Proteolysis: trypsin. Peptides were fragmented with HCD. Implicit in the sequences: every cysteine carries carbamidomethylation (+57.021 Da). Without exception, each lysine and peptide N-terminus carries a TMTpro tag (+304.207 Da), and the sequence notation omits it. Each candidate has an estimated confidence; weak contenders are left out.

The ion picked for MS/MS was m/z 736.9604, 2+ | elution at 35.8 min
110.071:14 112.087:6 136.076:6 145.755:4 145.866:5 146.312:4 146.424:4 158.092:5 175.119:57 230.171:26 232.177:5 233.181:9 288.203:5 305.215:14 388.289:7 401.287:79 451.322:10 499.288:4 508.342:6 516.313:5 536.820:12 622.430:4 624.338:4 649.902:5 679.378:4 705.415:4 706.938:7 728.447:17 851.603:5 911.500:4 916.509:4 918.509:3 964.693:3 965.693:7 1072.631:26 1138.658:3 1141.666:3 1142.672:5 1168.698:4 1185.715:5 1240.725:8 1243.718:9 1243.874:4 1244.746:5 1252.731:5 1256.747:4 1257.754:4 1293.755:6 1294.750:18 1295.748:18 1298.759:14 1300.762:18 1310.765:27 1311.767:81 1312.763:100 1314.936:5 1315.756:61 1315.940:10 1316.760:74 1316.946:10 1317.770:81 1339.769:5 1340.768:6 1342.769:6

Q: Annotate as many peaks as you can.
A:
401.287,y3
175.119,y1
1072.631,b4
728.447,prec-NH3²⁺
305.215,tag ion
536.820,b4²⁺
112.087,immonium R-NH3
136.076,immonium Y
516.313,y4
649.902,b6²⁺
1185.715,b5
158.092,y1-NH3
288.203,y2
679.378,y5
499.288,y4-NH3

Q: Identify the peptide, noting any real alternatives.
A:
#1 GKYDLLR	99%

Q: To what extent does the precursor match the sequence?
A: Calc. m/z 736.9577, error +3.7 ppm.